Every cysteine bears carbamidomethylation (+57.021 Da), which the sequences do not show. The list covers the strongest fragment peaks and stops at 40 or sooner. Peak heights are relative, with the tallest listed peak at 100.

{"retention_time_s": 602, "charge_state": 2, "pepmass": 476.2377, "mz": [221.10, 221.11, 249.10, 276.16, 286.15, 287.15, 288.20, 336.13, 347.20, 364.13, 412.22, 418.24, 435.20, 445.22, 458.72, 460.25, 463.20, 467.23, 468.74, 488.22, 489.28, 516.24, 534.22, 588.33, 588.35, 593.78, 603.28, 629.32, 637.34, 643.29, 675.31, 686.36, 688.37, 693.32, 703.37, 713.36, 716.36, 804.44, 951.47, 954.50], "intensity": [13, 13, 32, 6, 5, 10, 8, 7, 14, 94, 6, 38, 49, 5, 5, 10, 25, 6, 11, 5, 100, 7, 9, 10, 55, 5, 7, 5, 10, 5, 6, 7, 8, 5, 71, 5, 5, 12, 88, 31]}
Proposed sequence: [Gln->pyro-Glu]-QHDVAAATR - confident, 99%
Share of listed intensity explained: 76%
Protein: Indole-3-glycerol phosphate synthase (trpC, Q57CZ8)
Species: Brucella abortus
Order not shown by the fragments: Q1-H2, T8-R9
Annotated peaks:
276.16 y2
347.20 y3
418.24 y4
489.28 y5
588.35 y6
703.37 y7
249.10 b2
364.13 b3
463.20 b4
534.22 b5
686.36 y7-NH3
221.10 a2
336.13 a3
435.20 a4
467.23 p-H2O(2+)
951.47 p

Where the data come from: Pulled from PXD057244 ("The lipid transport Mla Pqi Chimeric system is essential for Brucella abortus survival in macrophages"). organism=Brucella abortus. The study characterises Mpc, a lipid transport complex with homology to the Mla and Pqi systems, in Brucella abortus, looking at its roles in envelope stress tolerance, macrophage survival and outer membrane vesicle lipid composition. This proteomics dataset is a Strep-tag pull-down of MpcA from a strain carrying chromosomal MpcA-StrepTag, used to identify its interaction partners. The sample: material: cell lysate; extract: Strep-tag affinity pull-down of MpcA (MagStrep XT beads). Digestion: trypsin. The instrument in this experiment was timsTOF Pro.